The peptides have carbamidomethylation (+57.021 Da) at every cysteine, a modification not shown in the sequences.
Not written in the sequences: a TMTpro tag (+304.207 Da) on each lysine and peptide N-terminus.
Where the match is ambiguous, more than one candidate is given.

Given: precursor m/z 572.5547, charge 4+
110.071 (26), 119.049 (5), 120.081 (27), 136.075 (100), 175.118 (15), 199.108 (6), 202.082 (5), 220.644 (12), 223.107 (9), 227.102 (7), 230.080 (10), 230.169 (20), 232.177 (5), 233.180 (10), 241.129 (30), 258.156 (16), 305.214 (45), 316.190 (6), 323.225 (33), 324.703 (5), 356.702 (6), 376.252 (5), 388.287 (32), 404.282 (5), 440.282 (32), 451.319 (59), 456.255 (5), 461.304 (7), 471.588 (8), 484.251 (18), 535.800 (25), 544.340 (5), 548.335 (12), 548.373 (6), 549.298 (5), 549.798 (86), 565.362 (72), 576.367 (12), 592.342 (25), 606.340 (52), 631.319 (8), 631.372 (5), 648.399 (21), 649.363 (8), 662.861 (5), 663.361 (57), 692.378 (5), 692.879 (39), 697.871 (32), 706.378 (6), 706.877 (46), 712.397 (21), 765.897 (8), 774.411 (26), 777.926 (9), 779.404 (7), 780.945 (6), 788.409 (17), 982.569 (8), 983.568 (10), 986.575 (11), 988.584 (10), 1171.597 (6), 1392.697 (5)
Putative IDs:
* TRPEFYLNSYM[Oxidation]NK (99%)
Modified residues: oxidation on M11 | Elemental formula: C91[13C]14H161N21[15N]4O29S | Calculated mass: 2286.1964 Da | Intensity explained: 55% | Species: Homo sapiens | Precursor neutral mass: 2286.190 Da | Order not shown by the fragments: T1-Y6
Identified fragments: 136.075 -> immonium Y; 549.798 -> b6++; 565.362 -> y2; 451.319 -> y1; 663.361 -> b8++; 606.340 -> b7++; 706.877 -> b9++; 305.214 -> tag ion; 697.871 -> b9-H2O++; 120.081 -> immonium F; 648.399 -> y3-CH4SO; 712.397 -> y3; 788.409 -> b10++; 548.335 -> y2-NH3; 227.102 -> PE internal; 779.404 -> b10-H2O++; 356.702 -> y3++; 199.108 -> PE-CO internal; 1171.597 -> y7-H2O; 202.082 -> NS internal; 324.703 -> y3-CH4SO++

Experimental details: The sample was obtained from Homo sapiens. The protease used was trypsin. Measured on Orbitrap Exploris 480 (HCD).